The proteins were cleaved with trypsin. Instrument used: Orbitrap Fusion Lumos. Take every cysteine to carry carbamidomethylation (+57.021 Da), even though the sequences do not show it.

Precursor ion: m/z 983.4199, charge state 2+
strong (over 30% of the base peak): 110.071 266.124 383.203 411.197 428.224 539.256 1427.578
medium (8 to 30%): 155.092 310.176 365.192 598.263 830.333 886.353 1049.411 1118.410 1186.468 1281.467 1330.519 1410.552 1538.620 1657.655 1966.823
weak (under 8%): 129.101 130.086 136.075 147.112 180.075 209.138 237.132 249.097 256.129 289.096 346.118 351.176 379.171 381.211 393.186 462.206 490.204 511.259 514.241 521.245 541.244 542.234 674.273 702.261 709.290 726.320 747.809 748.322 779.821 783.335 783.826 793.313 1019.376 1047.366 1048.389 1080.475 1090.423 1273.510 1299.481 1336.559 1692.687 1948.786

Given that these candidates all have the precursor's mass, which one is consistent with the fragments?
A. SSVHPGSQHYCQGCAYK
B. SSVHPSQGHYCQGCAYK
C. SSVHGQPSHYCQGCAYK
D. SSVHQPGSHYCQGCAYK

SSVHQPGSHYCQGCAYK, listed as D.

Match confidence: very high, 99%
Interpreted peaks:
* 110.071 = Imm-H
* 129.101 = y1-H2O
* 130.086 = y1-NH3
* 136.075 = Imm-Y
* 147.112 = y1
* 209.138 = internal VH-CO
* 237.132 = internal VH
* 256.129 = b3-H2O
* 266.124 = internal HQ
* 289.096 = internal CQ
* 310.176 = y2
* 346.118 = internal CQG
* 365.192 = internal VHQ
* 379.171 = internal PGSH
* 381.211 = y3
* 383.203 = a4
* 393.186 = b4-H2O
* 411.197 = b4
* 511.259 = a5
* 521.245 = b5-H2O
* 539.256 = b5
* 541.244 = y4
* 542.234 = internal PGSHY
* 598.263 = y5
* 702.261 = internal PGSHYC
* 709.290 = y6-NH3
* 726.320 = y6
* 793.313 = b14 2+
* 886.353 = y7
* 1049.411 = y8
* 1080.475 = b10
* 1186.468 = y9
* 1273.510 = y10
* 1330.519 = y11
* 1410.552 = y12-NH3
* 1427.578 = y12
* 1538.620 = y13-NH3
* 1692.687 = y14